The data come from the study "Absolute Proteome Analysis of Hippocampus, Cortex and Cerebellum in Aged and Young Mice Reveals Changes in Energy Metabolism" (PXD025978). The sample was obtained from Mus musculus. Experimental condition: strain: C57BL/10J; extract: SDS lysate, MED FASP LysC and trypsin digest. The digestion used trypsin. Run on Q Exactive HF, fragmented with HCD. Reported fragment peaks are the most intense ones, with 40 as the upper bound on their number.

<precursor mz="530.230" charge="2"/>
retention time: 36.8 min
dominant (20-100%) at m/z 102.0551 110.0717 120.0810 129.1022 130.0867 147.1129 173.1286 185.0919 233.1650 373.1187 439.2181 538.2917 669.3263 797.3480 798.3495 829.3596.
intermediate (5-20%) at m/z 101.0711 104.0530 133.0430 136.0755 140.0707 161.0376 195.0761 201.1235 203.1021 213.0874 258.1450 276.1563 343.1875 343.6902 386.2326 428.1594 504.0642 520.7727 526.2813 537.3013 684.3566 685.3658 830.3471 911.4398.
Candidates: {"ETGCMVYEK": "99%"}
Chemical formula: C44H70N10O16S2
Cleavages seen: 6 of 8
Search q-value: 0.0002
Species: Mus musculus
Measured neutral mass: 1058.445 Da
Order taken from the database: E1-T2, G3-C4
Peak annotations:
a_1: 102.0551
immonium M: 104.0530
y_1-H2O: 129.1022
y_1-NH3: 130.0867
immonium Y: 136.0755
y_1: 147.1129
a_2: 203.1021
b_2-H2O: 213.0874
y_2-H2O: 258.1450
y_2: 276.1563
b_4-H2O: 373.1187
y_3: 439.2181
y_4: 538.2917
y_5: 669.3263
y_7: 829.3596